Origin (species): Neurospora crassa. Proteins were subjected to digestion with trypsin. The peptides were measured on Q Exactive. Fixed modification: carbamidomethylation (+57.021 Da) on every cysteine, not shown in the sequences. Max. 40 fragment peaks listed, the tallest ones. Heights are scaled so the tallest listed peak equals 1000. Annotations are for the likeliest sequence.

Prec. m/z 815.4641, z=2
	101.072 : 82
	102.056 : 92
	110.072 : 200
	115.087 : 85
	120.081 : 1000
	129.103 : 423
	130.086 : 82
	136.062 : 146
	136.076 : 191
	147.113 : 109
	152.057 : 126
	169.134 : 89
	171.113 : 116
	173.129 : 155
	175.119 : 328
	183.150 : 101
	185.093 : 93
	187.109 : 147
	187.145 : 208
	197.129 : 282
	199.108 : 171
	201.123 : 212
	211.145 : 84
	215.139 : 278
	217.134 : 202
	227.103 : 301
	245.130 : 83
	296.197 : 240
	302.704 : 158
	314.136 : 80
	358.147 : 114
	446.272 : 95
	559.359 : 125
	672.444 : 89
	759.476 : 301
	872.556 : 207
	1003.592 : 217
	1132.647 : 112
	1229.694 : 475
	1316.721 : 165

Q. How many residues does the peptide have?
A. The peptide has 15 residues.

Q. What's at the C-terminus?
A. The residue is arginine (R).

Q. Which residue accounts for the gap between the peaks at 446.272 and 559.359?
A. The peaks are 113.087 apart, matching leucine or isoleucine (L/I) with residue mass 113.084.

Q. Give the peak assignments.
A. y1 +R at 175.119 | y4 +SAL at 446.272 | y5 +L at 559.359 | y6 +L at 672.444 | y7 +S at 759.476 | y8 +L at 872.556 | y9 +M at 1003.592 | y10 +E at 1132.647 | y11 +P at 1229.694 | y12 +S at 1316.721 | b2 +LT at 215.139 | b2-H2O at 197.129 | b3-H2O at 296.197 | a2 at 187.145 | internal TV-CO at 173.129 | internal SP at 185.093 | internal VS at 187.109 | internal PE-CO at 199.108 | internal TV at 201.123 | internal PE at 227.103 | internal ML at 245.130 | internal SPE at 314.136 | immonium E at 102.056

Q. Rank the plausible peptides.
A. LTVSPEMLSLLSALR (0.99)

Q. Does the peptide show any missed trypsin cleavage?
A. No missed cleavages.

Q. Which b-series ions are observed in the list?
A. b2.

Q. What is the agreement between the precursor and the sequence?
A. The error is -2.1 ppm, given a calculated m/z of 815.4658.

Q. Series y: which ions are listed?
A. y1, y4, y5, y6, y7, y8, y9, y10, y11 and y12.